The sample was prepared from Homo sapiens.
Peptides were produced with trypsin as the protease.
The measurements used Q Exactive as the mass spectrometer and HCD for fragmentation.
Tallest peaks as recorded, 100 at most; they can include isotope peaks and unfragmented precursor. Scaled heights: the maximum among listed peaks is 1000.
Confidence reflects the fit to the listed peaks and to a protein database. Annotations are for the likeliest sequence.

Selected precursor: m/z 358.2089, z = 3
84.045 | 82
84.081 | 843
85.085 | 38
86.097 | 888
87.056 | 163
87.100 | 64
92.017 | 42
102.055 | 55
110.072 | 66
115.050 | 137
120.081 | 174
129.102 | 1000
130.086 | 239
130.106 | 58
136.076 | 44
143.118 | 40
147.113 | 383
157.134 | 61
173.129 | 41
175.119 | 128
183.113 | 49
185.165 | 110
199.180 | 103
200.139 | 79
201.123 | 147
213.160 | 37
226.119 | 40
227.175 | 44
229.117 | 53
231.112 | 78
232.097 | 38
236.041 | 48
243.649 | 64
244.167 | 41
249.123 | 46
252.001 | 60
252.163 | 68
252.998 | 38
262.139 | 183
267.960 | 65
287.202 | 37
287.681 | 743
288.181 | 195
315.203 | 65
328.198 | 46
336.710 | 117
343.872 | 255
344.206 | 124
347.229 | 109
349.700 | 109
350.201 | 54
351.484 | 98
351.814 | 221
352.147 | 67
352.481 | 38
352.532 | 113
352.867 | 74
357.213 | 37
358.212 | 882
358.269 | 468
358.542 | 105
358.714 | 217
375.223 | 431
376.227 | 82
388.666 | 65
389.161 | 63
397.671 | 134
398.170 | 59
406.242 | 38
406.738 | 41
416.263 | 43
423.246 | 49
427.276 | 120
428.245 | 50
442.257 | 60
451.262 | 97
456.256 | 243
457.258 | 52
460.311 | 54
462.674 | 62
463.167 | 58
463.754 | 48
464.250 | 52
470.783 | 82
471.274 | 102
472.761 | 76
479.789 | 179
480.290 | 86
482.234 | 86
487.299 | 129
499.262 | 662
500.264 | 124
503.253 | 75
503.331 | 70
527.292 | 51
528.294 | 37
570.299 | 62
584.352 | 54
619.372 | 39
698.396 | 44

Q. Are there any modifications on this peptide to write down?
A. Yes. On the peptide: carbamylation on the N-terminus.

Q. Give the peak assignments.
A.
y1 +K	147.113
y2 +D	262.139
y3 +L	375.223
y4^2 +K	252.163
y5^2 +A	287.681
y7^2 +RD	423.246
y8^2 +L	479.789
b1 +[Carbamyl]-A	115.050
b4 +LRD	499.262
b5 +A	570.299
b6 +K	698.396
b6^2	349.700
b7^2 +L	406.242
b8^2 +D	463.754
y1-18	129.102
y1-17	130.086
y3-18	357.213
y4-17^2	243.649
y8-18^2	470.783
y8-17^2	471.274
b4-17	482.234
a1	87.056
a2	200.139
prec-17^3	352.532
internal LD-28	201.123
internal LD	229.117
internal LRDA	456.256
imm K-17	84.081
imm L/I	86.097
imm K-17 M+1	85.085
imm L/I M+1	87.100
y1-18 M+1	130.106
y5^2 M+1	288.181
b6^2 M+1	350.201
prec-17^3 M+1	352.867
y3 M+1	376.227
internal LRDA M+1	457.258
y8^2 M+1	480.290
b4 M+1	500.264

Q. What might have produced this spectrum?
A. [Carbamyl]-ALRDAKLDK
Confidence: probable

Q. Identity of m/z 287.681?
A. The signal at m/z 287.681 corresponds to y5^2, namely the last 5 residues (AKLDK), charge 2+.

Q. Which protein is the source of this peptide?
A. Heat shock-related 70 kDa protein 2 (HSPA2, P54652), residues 323 to 331 (not unique: other genes encoding it, 4).

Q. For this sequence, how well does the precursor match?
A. m/z (calc) = 358.2085; error = +1.1 ppm.